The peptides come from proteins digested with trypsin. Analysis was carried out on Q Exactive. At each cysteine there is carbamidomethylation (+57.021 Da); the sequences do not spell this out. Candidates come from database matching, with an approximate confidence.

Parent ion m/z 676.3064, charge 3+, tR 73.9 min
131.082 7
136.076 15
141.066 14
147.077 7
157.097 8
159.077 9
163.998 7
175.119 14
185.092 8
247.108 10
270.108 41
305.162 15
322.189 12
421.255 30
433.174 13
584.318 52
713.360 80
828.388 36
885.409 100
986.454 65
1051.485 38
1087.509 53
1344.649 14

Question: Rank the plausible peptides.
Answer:
1. GTEYTMSGLTTGDEYVFR (very high, 99%)

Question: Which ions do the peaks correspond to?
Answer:
  885.409 y(7)
  713.360 y(5)
  986.454 y(8)
  1087.509 y(9)
  584.318 y(4)
  270.108 b(3)-H2O
  828.388 y(6)
  421.255 y(3)
  305.162 y(2)-NH3
  136.076 imm. Y
  1344.649 y(12)
  175.119 y(1)
  141.066 b(2)-H2O
  433.174 b(4)-H2O
  322.189 y(2)
  159.077 b(2)
  131.082 a(2)

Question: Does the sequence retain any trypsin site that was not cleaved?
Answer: It has none.

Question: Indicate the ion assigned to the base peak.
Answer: Identity of m/z 885.409: y(7) - the last 7 residues (GDEYVFR), charge 1+.

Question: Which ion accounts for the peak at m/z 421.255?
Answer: Ion: y(3). m/z: 421.255. Corresponds to the last 3 residues (VFR), charge 1+.